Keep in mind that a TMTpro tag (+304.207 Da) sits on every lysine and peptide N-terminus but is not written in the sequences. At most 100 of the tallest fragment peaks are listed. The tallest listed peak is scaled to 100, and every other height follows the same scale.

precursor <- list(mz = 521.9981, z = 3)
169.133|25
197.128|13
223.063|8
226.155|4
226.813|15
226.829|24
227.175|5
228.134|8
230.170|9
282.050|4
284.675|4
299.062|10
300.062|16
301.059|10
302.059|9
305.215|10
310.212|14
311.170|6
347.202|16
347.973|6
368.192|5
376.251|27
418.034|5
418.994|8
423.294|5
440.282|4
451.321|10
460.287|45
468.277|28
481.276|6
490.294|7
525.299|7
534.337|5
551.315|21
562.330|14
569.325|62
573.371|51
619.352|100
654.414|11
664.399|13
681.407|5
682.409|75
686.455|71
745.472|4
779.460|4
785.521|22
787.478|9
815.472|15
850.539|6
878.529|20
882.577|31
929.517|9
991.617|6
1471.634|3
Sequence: YTLPVLILTAR (almost certain, 99%)
Molecular formula: C68[13C]7H127N15[15N]2O18
Calculated monoisotopic mass: 1562.9721 Da
Precursor mass error: +0.3 ppm
Intensity explained: 60%
Bond coverage: 8 of 10
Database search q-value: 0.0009
Interpreted peaks:
169.133: internal PV-28
197.128: internal PV
227.175: internal LI
305.215: cleaved tag
310.212: internal LPV
347.202: y3
423.294: internal LPVL
440.282: a1
460.287: y4
468.277: b1
551.315: b2-18
569.325: b2
573.371: y5
654.414: a3
664.399: b3-18
682.409: b3
686.455: y6
779.460: b4
785.521: y7
850.539: a5
878.529: b5
882.577: y8
991.617: b6

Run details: Peptides were generated by digestion with trypsin. Mass spectrometer: Orbitrap Fusion Lumos.